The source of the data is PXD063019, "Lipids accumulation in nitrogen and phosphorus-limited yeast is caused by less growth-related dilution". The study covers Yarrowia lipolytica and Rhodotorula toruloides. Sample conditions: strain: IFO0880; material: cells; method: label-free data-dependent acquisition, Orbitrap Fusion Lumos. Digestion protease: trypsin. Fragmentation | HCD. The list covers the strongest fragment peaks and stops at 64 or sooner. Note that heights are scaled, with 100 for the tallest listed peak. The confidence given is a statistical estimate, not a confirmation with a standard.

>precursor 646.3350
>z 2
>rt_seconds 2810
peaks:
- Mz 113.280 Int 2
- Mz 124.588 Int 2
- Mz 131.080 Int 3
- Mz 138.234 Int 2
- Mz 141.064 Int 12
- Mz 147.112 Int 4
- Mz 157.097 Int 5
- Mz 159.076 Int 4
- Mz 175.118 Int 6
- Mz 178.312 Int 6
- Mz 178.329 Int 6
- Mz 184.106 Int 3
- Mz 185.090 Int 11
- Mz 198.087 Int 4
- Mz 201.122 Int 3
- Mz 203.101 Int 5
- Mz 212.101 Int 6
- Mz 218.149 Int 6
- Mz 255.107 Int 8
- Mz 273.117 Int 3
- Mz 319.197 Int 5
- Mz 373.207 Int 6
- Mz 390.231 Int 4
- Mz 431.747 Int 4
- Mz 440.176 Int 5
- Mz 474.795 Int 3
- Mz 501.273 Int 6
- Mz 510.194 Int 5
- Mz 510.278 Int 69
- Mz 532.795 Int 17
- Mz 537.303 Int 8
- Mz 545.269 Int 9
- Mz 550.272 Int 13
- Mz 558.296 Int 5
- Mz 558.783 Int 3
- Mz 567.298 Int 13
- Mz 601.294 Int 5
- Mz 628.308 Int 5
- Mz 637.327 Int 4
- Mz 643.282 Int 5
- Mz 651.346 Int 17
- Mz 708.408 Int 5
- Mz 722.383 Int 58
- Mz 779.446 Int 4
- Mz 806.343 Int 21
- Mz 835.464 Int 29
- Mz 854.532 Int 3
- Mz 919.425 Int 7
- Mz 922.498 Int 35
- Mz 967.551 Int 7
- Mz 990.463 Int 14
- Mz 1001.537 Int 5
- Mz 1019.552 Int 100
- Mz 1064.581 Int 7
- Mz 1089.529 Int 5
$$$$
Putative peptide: GTNPSIANFATAK, very high, 99%
Mass error: -1.1 ppm
Explained intensity: 72%
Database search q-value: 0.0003
Measured neutral mass: 1290.655 Da
Order taken from the database: G1-T2
Peak annotations: 131.080 = a2+, 141.064 = b2-H2O+, 147.112 = y1+, 157.097 = int PS-CO, 159.076 = b2+, 184.106 = int NP-CO, 185.090 = int PS, 201.122 = y2-NH3+, 212.101 = int NP, 218.149 = y2+, 255.107 = b3-H2O+, 273.117 = b3+, 319.197 = y3+, 373.207 = y4-NH3+, 390.231 = y4+, 440.176 = b5-NH3+, 501.273 = y10-H2O++, 510.278 = y10++, 537.303 = y5+, 558.296 = y11-H2O++, 558.783 = y11-NH3++, 567.298 = y11++, 637.327 = precursor-H2O++, 651.346 = y6+, 722.383 = y7+, 835.464 = y8+, 922.498 = y9+, 1001.537 = y10-H2O+, 1019.552 = y10+